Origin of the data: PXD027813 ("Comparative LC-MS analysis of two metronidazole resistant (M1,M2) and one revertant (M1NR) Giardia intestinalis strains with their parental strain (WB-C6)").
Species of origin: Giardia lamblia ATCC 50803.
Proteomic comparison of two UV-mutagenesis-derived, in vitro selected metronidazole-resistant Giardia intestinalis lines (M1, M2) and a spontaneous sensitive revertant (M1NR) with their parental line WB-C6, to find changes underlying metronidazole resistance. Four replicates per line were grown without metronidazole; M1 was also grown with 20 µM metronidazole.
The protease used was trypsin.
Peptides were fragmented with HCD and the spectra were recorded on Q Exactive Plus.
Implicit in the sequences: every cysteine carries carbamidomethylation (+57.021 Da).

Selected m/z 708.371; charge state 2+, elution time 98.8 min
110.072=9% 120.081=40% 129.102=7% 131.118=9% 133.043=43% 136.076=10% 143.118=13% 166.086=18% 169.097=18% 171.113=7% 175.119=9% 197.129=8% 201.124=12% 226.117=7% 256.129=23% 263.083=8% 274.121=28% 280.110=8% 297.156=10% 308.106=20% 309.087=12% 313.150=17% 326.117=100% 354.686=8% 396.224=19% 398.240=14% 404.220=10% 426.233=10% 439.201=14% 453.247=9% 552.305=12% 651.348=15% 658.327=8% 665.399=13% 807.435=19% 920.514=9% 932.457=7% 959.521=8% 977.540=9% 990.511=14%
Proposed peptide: GIPASPGAAVGVICF (probable, 90%)
Formula: C64H102N16O18S; Calculated monoisotopic mass: 1414.7279 Da; Explained intensity: 65%; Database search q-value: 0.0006; Termini: one end was not made by the enzyme; Order taken from the database: G1-I2, P3-S5, P6-A8, A9-V12
Explained peaks:
mz,ion
120.081,imm F
133.043,imm C(cam)
143.118,a2
166.086,y1
171.113,b2
226.117,internal PGA
256.129,internal PAS
297.156,internal PGAA
308.106,y2-H2O
313.150,internal ASPG
326.117,y2
396.224,internal PGAAV
398.240,a5
426.233,b5
439.201,y3
453.247,internal PGAAVG
651.348,b8
959.521,b12-H2O
977.540,b12
990.511,y10